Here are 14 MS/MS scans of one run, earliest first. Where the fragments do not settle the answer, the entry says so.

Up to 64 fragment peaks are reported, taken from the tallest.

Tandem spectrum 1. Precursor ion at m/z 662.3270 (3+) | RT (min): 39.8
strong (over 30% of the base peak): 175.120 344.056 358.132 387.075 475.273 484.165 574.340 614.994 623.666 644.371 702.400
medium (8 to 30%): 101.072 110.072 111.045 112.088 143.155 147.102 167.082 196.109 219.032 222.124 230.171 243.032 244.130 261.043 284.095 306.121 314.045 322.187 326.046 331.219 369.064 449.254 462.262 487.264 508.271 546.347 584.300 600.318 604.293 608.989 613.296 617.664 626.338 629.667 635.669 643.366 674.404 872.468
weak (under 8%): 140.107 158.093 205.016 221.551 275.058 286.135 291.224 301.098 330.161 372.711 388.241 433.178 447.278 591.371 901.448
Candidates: {"(tmt)-TGSVQTS(ph)PSSTPGTGRR": "85%", "(tmt)-TGSVQT(ph)SPSSTPGTGRR": "10%"}
Same sequence; the site is what is uncertain.
Precursor error: +0.7 ppm
Taxon: Mus musculus
Observed mass: 1983.959 Da
Stretches of unproven order: T6-S7, P8-S10, P12-R16
Fragment matches, assuming the first:
  175.120 y1
  643.366 y6
  322.187 y6(2+)
  372.711 y7(2+)
  508.271 y10(2+)
  331.219 b1
  388.241 b2
  475.273 b3
  574.340 b4
  702.400 b5
  158.093 y1-NH3
  626.338 y6-NH3
  901.448 y9-NH3
  872.468 b7-H3PO4
  447.278 a3
  546.347 a4
  674.404 a5
  629.667 precursor-H3PO4(3+)
  244.130 internal GSV
  101.072 immonium Q
  112.088 immonium R-NH3
  230.171 cleaved tag

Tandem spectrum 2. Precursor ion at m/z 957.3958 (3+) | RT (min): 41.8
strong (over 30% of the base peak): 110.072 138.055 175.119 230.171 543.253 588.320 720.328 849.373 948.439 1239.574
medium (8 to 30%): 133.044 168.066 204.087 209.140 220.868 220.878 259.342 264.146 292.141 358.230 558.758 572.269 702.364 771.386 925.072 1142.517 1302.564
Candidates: {"(tmt)-QTENS(ph)TEDADC(cam)APGHVEQNTSDR": "75%", "(tmt)-QTENST(ph)EDADC(cam)APGHVEQNTSDR": "25%"}
Same sequence; the site is what is uncertain.
Taxon: Mus musculus
Observed mass: 2869.166 Da
Fragment matches, assuming the first:
  175.119 y1
  720.328 y6
  849.373 y7
  948.439 y8
  543.253 y9(2+)
  1142.517 y10
  1239.574 y11
  358.230 b1
  588.320 b3
  702.364 b4
  771.386 b5-H3PO4
  1302.564 b10-H3PO4
  292.141 internal PGH
  110.072 immonium H
  133.044 immonium C(cam)
  230.171 cleaved tag

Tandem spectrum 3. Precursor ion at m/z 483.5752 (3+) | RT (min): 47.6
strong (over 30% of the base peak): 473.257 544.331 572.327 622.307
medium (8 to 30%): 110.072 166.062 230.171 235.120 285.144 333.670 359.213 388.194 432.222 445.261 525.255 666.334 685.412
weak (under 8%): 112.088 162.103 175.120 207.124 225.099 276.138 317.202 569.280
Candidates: {"(tmt)-ENVLPHS(ph)TSR": "55%", "(tmt)-ENVLPHSTS(ph)R": "25%", "(tmt)-ENVLPHST(ph)SR": "20%"}
Same sequence; the site is what is uncertain.
Taxon: Mus musculus
Observed mass: 1447.704 Da
Fragment matches, assuming the first:
  175.120 y1
  359.213 b1
  473.257 b2
  572.327 b3
  685.412 b4
  432.222 y4-H3PO4
  569.280 y5-H3PO4
  285.144 y5-H3PO4(2+)
  666.334 y6-H3PO4
  333.670 y6-H3PO4(2+)
  445.261 a2
  544.331 a3
  207.124 internal PH-CO
  235.120 internal PH
  110.072 immonium H
  112.088 immonium R-NH3
  230.171 cleaved tag

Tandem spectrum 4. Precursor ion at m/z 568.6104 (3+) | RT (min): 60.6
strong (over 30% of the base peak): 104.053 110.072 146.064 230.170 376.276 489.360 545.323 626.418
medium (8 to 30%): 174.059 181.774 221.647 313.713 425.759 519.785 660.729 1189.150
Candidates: {"(ac)-MNQTAS(ph)VSHHIK(tmt)": "90%", "(ac)-MNQT(ph)ASVSHHIK(tmt)": "5%"}
Same sequence; the site is what is uncertain.
Precursor error: +1.7 ppm
Taxon: Mus musculus
Observed mass: 1702.809 Da
Stretches of unproven order: N2-V7, S8-H9
Fragment matches, assuming the first:
  376.276 y1
  489.360 y2
  626.418 y3
  313.713 y3(2+)
  425.759 y5(2+)
  174.059 b1
  545.323 y8-H3PO4(2+)
  146.064 a1
  104.053 immonium M
  110.072 immonium H
  230.170 cleaved tag

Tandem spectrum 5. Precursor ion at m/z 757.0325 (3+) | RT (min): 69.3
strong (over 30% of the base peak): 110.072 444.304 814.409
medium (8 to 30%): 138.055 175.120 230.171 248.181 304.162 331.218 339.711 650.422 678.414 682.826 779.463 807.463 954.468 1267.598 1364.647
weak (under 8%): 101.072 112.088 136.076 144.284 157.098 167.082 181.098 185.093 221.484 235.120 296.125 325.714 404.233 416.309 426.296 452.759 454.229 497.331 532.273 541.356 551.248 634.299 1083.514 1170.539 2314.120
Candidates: {"(tmt)-TLPHEPPSEAS(ph)PGQVEER": "99%"}
Precursor error: +5.7 ppm
Taxon: Mus musculus
Observed mass: 2268.076 Da
Stretches of unproven order: P7-S11, P12-Q14, V15-E16
Fragment matches:
  175.120 y1
  304.162 y2
  532.273 y4
  814.409 y7
  331.218 b1
  444.304 b2
  541.356 b3
  678.414 b4
  339.711 b4(2+)
  807.463 b5
  404.233 b5(2+)
  452.759 b6(2+)
  954.468 y9-H3PO4
  1083.514 y10-H3PO4
  1170.539 y11-H3PO4
  1267.598 y12-H3PO4
  634.299 y12-H3PO4(2+)
  1364.647 y13-H3PO4
  682.826 y13-H3PO4(2+)
  426.296 b2-H2O
  416.309 a2
  650.422 a4
  779.463 a5
  157.098 internal PS-CO
  167.082 internal PS-H2O
  185.093 internal PS
  235.120 internal PH
  101.072 immonium Q
  110.072 immonium H
  112.088 immonium R-NH3
  230.171 cleaved tag

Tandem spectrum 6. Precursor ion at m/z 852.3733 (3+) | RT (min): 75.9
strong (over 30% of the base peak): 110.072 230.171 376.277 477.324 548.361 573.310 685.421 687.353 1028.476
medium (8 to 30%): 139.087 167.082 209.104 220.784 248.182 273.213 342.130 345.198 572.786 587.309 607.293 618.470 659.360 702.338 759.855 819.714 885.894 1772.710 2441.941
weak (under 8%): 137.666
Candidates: {"(tmt)-DLDNPEDTDS(ph)PSC(cam)DHATK(tmt)": "95%"}
Precursor error: +1.7 ppm
Taxon: Mus musculus
Observed mass: 2554.098 Da
Stretches of unproven order: L2-D3, P5-D7, T8-S10, P11-D14
Fragment matches:
  376.277 y1
  477.324 y2
  548.361 y3
  685.421 y4
  572.786 y8(2+)
  345.198 b1
  573.310 b3
  687.353 b4
  1028.476 b7
  607.293 y9-H3PO4(2+)
  885.894 y14-H3PO4(2+)
  1772.710 b14-H3PO4
  659.360 a4
  819.714 precursor-H3PO4(3+)
  209.104 internal HA
  342.130 internal PED
  110.072 immonium H
  230.171 cleaved tag

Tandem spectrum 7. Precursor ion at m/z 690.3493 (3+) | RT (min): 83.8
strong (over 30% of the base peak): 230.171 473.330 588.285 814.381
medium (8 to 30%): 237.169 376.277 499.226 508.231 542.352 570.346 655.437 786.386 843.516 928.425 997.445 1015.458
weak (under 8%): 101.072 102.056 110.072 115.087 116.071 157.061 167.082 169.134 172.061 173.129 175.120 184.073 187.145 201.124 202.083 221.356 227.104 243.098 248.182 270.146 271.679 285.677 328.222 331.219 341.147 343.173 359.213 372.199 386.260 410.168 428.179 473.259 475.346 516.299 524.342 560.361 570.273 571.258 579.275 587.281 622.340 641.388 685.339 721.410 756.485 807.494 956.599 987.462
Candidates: {"(tmt)-ENDPENSLSTLS(ph)PK(tmt)": "99%"}
Precursor error: +6.3 ppm
Taxon: Mus musculus
Observed mass: 2068.026 Da
Stretches of unproven order: L8-S12
Fragment matches:
  376.277 y1
  473.330 y2
  237.169 y2(2+)
  359.213 b1
  473.259 b2
  588.285 b3
  685.339 b4
  814.381 b5
  928.425 b6
  1015.458 b7
  542.352 y3-H3PO4
  271.679 y3-H3PO4(2+)
  655.437 y4-H3PO4
  328.222 y4-H3PO4(2+)
  756.485 y5-H3PO4
  843.516 y6-H3PO4
  956.599 y7-H3PO4
  570.273 b3-H2O
  571.258 b3-NH3
  997.445 b7-H2O
  331.219 a1
  786.386 a5
  987.462 a7
  173.129 internal SL-CO
  184.073 internal NS-H2O
  201.124 internal SL
  202.083 internal NS
  227.104 internal PE
  341.147 internal PEN
  428.179 internal PENS
  102.056 immonium E
  230.171 cleaved tag

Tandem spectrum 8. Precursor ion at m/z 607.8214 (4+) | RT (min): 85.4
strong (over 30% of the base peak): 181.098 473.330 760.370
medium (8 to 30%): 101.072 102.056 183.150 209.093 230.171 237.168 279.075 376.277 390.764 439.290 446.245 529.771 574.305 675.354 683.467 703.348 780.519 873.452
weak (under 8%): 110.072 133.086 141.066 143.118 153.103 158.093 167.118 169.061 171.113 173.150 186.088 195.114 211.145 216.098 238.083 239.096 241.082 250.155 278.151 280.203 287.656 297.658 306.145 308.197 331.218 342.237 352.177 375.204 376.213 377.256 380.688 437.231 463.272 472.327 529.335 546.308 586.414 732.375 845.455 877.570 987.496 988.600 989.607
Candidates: {"(tmt)-TDQEGLNASQPT(ph)PPPLPK(tmt)": "90%", "(tmt)-TDQEGLNAS(ph)QPTPPPLPK(tmt)": "5%"}
Same sequence; the site is what is uncertain.
Precursor error: +4.6 ppm
Taxon: Mus musculus
Observed mass: 2427.256 Da
Stretches of unproven order: A8-T12
Fragment matches, assuming the first:
  376.277 y1
  473.330 y2
  237.168 y2(2+)
  586.414 y3
  683.467 y4
  342.237 y4(2+)
  780.519 y5
  390.764 y5(2+)
  877.570 y6
  439.290 y6(2+)
  331.218 b1
  446.245 b2
  574.305 b3
  703.348 b4
  760.370 b5
  873.452 b6
  987.496 b7
  529.335 y8-H3PO4(2+)
  546.308 a3
  675.354 a4
  732.375 a5
  845.455 a6
  143.118 internal GL-CO
  158.093 internal NA-CO
  167.118 internal PP-CO
  171.113 internal GL
  183.150 internal PL-CO
  186.088 internal NA
  195.114 internal PP
  211.145 internal PL
  216.098 internal SQ
  279.075 internal PT(ph)
  308.197 internal PPL
  101.072 immonium Q
  102.056 immonium E
  230.171 cleaved tag

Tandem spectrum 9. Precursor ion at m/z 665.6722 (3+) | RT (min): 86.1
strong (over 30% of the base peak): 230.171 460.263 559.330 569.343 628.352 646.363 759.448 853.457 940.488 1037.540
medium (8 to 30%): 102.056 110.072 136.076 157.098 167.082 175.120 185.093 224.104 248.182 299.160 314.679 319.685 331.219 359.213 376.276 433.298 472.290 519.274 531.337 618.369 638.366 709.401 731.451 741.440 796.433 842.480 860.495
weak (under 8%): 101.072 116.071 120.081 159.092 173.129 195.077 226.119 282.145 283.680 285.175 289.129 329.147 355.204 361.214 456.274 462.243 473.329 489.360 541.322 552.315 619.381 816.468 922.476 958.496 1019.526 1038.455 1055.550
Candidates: {"(tmt)-ETVSLTPSGSAS(ph)PPSLR": "99%"}
Precursor error: +1.2 ppm
Taxon: Mus musculus
Observed mass: 1993.995 Da
Stretches of unproven order: P7-S12, P14-L16
Fragment matches:
  175.120 y1
  472.290 y4
  569.343 y5
  285.175 y5(2+)
  359.213 b1
  460.263 b2
  559.330 b3
  646.363 b4
  759.448 b5
  860.495 b6
  552.315 y5-NH3
  638.366 y6-H3PO4
  319.685 y6-H3PO4(2+)
  709.401 y7-H3PO4
  355.204 y7-H3PO4(2+)
  796.433 y8-H3PO4
  853.457 y9-H3PO4
  940.488 y10-H3PO4
  1037.540 y11-H3PO4
  519.274 y11-H3PO4(2+)
  541.322 b3-H2O
  628.352 b4-H2O
  741.440 b5-H2O
  842.480 b6-H2O
  331.219 a1
  531.337 a3
  618.369 a4
  731.451 a5
  157.098 internal PS-CO
  167.082 internal PS-H2O
  185.093 internal PS
  282.145 internal PPS
  329.147 internal PSGS
  102.056 immonium E
  230.171 cleaved tag

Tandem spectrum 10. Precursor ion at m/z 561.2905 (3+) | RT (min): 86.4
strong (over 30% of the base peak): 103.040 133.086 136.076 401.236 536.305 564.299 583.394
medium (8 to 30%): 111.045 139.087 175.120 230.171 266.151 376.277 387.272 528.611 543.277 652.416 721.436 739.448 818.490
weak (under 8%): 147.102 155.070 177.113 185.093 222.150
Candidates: {"(tmt)-GNYPSPSS(ph)PVIVR": "85%", "(tmt)-GNYPSPS(ph)SPVIVR": "5%"}
Same sequence; the site is what is uncertain.
Precursor error: +3.4 ppm
Taxon: Mus musculus
Observed mass: 1680.850 Da
Stretches of unproven order: G1-N2, P4-S8, P9-V10, I11-V12
Fragment matches, assuming the first:
  175.120 y1
  387.272 y3
  583.394 y5
  401.236 b2
  564.299 b3
  652.416 y6-H3PO4
  739.448 y7-H3PO4
  536.305 a3
  185.093 internal PS
  136.076 immonium Y
  230.171 cleaved tag

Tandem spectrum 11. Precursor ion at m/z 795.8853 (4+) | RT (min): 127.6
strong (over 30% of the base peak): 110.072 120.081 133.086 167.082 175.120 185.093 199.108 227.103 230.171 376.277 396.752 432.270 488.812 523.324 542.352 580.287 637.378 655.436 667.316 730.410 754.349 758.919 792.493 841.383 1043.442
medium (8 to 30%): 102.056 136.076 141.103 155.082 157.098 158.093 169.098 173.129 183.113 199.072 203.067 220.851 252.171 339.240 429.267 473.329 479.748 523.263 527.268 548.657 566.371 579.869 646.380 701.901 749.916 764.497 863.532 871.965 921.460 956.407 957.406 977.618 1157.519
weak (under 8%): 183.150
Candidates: {"(tmt)-AQLLHALS(ph)LDEGGPEPSLSDSSSGGSFGR": "99%"}
Precursor error: +4.6 ppm
Taxon: Mus musculus
Observed mass: 3179.512 Da
Stretches of unproven order: A1-Q2, S8-L18, G25-G28
Fragment matches:
  175.120 y1
  523.263 y5
  580.287 y6
  667.316 y7
  754.349 y8
  841.383 y9
  956.407 y10
  1043.442 y11
  429.267 b2
  542.352 b3
  655.436 b4
  792.493 b5
  396.752 b5(2+)
  863.532 b6
  432.270 b6(2+)
  488.812 b7(2+)
  158.093 y1-NH3
  523.324 b8-H3PO4(2+)
  579.869 b9-H3PO4(2+)
  637.378 b10-H3PO4(2+)
  701.901 b11-H3PO4(2+)
  730.410 b12-H3PO4(2+)
  758.919 b13-H3PO4(2+)
  871.965 b15-H3PO4(2+)
  764.497 a5
  155.082 internal GP
  157.098 internal PS-CO
  167.082 internal PS-H2O
  185.093 internal PS
  199.108 internal PE-CO
  203.067 internal SD
  227.103 internal PE
  102.056 immonium E
  110.072 immonium H
  120.081 immonium F
  230.171 cleaved tag

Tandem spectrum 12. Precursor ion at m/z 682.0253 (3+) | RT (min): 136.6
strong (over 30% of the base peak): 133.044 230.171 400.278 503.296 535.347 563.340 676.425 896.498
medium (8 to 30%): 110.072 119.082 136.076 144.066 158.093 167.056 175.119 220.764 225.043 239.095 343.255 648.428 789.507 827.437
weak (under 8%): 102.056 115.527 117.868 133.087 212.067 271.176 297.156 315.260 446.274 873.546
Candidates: {"(tmt)-LGYILTC(cam)PS(ph)NLGTGLR": "95%"}
Precursor error: +5.6 ppm
Observed mass: 2043.054 Da
Stretches of unproven order: T6-L11, T13-L15
Fragment matches:
  175.119 y1
  446.274 y4
  503.296 y5
  343.255 b1
  400.278 b2
  563.340 b3
  676.425 b4
  789.507 b5
  158.093 y1-NH3
  271.176 y2-NH3
  896.498 y9-H3PO4
  315.260 a1
  535.347 a3
  648.428 a4
  133.044 immonium C(cam)
  136.076 immonium Y
  230.171 cleaved tag

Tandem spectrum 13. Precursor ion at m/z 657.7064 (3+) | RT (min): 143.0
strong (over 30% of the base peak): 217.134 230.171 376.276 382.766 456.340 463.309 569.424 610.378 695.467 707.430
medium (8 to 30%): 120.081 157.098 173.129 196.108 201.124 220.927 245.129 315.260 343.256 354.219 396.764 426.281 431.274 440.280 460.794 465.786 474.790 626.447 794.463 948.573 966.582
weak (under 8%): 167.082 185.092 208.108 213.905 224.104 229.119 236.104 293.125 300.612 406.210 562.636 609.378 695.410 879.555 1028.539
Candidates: {"(tmt)-LLLGS(ph)PSSLSPFSK(tmt)": "98%"}
Precursor error: +4.0 ppm
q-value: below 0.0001
Taxon: Mus musculus
Observed mass: 1970.097 Da
Stretches of unproven order: S5-L9
Fragment matches:
  376.276 y1
  463.309 y2
  610.378 y3
  707.430 y4
  354.219 y4(2+)
  794.463 y5
  343.256 b1
  456.340 b2
  569.424 b3
  626.447 b4
  695.467 b5-H3PO4
  879.555 b7-H3PO4
  966.582 b8-H3PO4
  315.260 a1
  157.098 internal PS-CO
  167.082 internal PS-H2O
  173.129 internal SL-CO
  185.092 internal PS
  201.124 internal SL
  217.134 internal PF-CO
  245.129 internal PF
  120.081 immonium F
  230.171 cleaved tag

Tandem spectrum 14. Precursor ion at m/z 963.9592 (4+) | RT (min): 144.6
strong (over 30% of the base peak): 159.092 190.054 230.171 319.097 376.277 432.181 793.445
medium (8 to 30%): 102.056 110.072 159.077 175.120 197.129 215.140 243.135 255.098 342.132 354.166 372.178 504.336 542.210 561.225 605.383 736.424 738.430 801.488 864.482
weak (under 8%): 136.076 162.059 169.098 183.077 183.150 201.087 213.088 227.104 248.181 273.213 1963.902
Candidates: {"(ac)-M(ox)ELEVPDEAESAEAGAVTAEAAWSAESGAAAGMTQK(tmt)": "90%"}
Precursor error: +13.5 ppm
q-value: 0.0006
Taxon: Mus musculus
Observed mass: 3851.808 Da
Stretches of unproven order: V5-A30
Fragment matches:
  376.277 y1
  504.336 y2
  605.383 y3
  736.424 y4
  793.445 y5
  864.482 y6
  190.054 b1
  319.097 b2
  432.181 b3
  561.225 b4
  255.098 b2-CH4SO
  162.059 a1
  159.077 internal SA
  183.077 internal EA-H2O
  197.129 internal VP
  201.087 internal EA
  213.088 internal PD
  215.140 internal EL-CO
  243.135 internal EL
  342.132 internal PDE
  354.166 internal ELE-H2O
  372.178 internal ELE
  542.210 internal PDEAE
  102.056 immonium E
  159.092 immonium W
  230.171 cleaved tag

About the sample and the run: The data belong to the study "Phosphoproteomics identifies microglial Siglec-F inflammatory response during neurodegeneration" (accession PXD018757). Organism of origin: Mus musculus. Conditions of this sample: method: TMT labelled, phosphopeptide enrichment, LC-MS/MS. Proteolytic enzyme: trypsin. Fragmented by HCD.